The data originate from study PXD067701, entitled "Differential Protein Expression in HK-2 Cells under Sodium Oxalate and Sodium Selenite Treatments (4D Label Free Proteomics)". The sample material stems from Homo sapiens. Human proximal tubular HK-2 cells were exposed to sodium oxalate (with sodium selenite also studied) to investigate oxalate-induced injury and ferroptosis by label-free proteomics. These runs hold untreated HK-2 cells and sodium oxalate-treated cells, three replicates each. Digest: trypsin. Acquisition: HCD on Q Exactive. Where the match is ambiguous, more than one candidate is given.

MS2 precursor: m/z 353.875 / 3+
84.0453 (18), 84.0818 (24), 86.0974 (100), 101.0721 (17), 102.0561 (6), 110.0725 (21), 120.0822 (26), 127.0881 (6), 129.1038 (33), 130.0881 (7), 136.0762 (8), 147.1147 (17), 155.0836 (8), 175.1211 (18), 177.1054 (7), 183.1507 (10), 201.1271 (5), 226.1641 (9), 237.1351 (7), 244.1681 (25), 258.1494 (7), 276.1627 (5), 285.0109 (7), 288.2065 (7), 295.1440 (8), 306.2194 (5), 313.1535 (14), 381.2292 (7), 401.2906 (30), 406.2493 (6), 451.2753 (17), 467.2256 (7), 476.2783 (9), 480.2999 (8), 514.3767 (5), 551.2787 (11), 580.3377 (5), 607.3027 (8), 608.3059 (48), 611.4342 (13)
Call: PSQPGLVHPK (very strong, 99%)
Modifications: none
Formula: C48H78N14O13
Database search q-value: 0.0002
Protein: Delta(24)-sterol reductase (DHCR24, Q15392)
Residues: 418-427
Neutral mass: 1058.603 Da
Residues whose order the peaks leave open: P1-Q3, P4-G5
Peak assignments:
147.1147	y1
244.1681	y2
381.2292	y3
480.2999	y4
313.1535	b3
467.2256	b5
129.1038	y1-H2O
130.0881	y1-NH3
295.1440	b3-H2O
84.0453	Imm-Q-NH3
84.0818	Imm-K-NH3
86.0974	Imm-L/I
101.0721	Imm-Q
110.0725	Imm-H